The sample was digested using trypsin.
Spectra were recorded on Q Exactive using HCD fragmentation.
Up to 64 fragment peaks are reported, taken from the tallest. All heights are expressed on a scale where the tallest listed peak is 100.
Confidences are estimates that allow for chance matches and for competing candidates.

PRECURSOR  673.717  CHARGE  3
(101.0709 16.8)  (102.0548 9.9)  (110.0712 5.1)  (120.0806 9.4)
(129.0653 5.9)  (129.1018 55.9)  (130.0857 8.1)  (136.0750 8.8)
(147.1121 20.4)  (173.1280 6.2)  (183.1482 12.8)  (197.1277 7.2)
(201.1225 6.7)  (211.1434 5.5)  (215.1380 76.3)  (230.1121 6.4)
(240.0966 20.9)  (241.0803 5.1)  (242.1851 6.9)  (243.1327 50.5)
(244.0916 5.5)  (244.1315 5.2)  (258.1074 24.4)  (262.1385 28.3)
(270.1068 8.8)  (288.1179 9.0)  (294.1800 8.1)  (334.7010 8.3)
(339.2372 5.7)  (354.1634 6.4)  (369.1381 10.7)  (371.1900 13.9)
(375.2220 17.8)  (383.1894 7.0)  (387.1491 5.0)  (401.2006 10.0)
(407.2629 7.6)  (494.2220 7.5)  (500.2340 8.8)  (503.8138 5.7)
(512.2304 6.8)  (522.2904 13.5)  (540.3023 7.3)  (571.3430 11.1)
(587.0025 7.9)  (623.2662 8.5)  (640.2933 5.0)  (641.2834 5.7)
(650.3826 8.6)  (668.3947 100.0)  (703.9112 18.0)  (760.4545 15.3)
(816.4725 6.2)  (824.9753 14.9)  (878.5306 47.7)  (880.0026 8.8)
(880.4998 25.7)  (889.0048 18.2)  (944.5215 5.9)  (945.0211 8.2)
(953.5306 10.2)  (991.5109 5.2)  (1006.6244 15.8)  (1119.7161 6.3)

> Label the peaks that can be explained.
y1+ +K = 147.1121, y2+ +D = 262.1385, y3+ +I = 375.2220, y5+ +PV = 571.3430, y6+ +P = 668.3947, y6++ = 334.7010, y8+ +PI = 878.5306, y9+ +K = 1006.6244, y9++ = 503.8138, y10+ +I = 1119.7161, y13++ +GTE = 703.9112, y14++ +L = 760.4545, y15++ +E = 824.9753, y16++ +Q = 889.0048, y17++ +E = 953.5306, b2+ +IE = 243.1327, b3+ +Q = 371.1900, b4+ +E = 500.2340, y1-H2O+ = 129.1018, y1-NH3+ = 130.0857, y6-H2O+ = 650.3826, y16-H2O++ = 880.0026, y16-NH3++ = 880.4998, y17-H2O++ = 944.5215, y17-NH3++ = 945.0211, b3-NH3+ = 354.1634, a2+ = 215.1380, PI-CO internal = 183.1482, PV internal = 197.1277, PI internal = 211.1434, EQ-CO internal = 230.1121, EQ-H2O internal = 240.0966, IK internal = 242.1851, EQ internal = 258.1074, GTE-H2O internal = 270.1068, GTE internal = 288.1179, PPV internal = 294.1800, IKP internal = 339.2372, EQE-H2O internal = 369.1381, EQE internal = 387.1491, ELGT internal = 401.2006, IPPV internal = 407.2629, PPVID internal = 522.2904, immonium Q = 101.0709, immonium E = 102.0548

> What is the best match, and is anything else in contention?
1. IEQELGTEIKPIPPVIDK [0.99]

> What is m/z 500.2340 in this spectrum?
m/z 500.2340 = b4+; the first 4 residues (IEQE), charge 1+.

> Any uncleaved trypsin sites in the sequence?
No missed sites.

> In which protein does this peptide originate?
Probable ATP-dependent RNA helicase ddx6 (ddx6, Q54E49, Dictyostelium discoideum), residues 401 to 418.

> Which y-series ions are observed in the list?
y1, y2, y3, y5, y6, y8, y9, y10, y13, y14, y15, y16 and y17.